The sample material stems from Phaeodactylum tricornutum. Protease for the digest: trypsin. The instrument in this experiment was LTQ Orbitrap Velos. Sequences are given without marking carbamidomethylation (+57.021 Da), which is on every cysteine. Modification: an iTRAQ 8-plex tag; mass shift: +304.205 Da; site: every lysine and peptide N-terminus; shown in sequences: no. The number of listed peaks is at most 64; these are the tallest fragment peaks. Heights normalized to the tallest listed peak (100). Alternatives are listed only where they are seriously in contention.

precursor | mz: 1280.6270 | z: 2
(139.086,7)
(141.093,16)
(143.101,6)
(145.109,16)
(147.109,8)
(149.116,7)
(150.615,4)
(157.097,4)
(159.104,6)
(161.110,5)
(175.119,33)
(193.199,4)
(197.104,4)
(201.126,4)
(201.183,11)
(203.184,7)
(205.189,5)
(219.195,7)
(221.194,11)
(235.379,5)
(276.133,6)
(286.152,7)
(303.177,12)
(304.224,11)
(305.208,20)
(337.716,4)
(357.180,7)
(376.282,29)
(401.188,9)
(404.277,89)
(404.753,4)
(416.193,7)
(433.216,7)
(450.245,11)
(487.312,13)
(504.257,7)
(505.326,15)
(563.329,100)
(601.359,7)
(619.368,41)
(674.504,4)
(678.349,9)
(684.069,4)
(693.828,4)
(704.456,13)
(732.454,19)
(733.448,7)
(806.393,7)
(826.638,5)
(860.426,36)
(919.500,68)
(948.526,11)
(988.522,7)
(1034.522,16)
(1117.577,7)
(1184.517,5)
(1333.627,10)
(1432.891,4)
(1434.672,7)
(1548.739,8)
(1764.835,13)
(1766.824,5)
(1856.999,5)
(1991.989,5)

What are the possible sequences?
VTNLSENTSEM(ox)DLQDLFQR [firm, 99%]

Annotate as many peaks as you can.
y1 (175.119); internal FQ (276.133); y2-NH3 (286.152); y2 (303.177); a1 (376.282); b1 (404.277); y3-NH3 (433.216); y3 (450.245); b2-H2O (487.312); b2 (505.326); y4 (563.329); b3-H2O (601.359); b3 (619.368); y5 (678.349); a4 (704.456); b4 (732.454); y7 (919.500); b6 (948.526); y8 (1034.522); y11-CH4SO (1333.627); y12-CH4SO (1434.672)

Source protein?
RRM domain-containing protein (PTTT1_LOCUS16430, A0A8J9S4H4), residues 10 to 28.